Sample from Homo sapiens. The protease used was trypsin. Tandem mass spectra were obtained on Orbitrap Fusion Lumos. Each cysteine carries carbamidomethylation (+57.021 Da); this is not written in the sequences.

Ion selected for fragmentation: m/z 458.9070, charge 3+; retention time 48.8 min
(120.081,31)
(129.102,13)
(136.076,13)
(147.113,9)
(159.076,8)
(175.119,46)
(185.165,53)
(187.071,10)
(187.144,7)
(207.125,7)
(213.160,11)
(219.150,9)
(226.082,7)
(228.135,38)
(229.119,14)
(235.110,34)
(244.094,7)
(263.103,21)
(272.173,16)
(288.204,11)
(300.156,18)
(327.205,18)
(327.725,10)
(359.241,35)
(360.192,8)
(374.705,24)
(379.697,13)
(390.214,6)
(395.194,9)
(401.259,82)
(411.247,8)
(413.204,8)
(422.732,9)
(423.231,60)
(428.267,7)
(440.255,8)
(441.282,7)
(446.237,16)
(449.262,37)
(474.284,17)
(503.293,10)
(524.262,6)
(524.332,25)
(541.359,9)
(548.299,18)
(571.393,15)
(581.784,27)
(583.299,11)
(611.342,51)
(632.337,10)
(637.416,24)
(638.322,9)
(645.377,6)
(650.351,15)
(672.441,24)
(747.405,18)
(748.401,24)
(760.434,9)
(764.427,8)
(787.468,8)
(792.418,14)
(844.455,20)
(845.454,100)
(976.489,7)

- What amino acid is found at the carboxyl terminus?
  R = arginine.

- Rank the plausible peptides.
    VLDAMPHHWIR - almost certain

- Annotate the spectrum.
  175.119 y1 | 185.165 a2 | 213.160 b2 | 288.204 y2 | 300.156 internal LDA | 374.705 y5++ | 423.231 y6++ | 474.284 y3 | 581.784 y9++ | 611.342 y4 | 638.322 y10++ | 748.401 y5 | 845.454 y6 | 976.489 y7

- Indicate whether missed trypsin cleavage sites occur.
  No, none.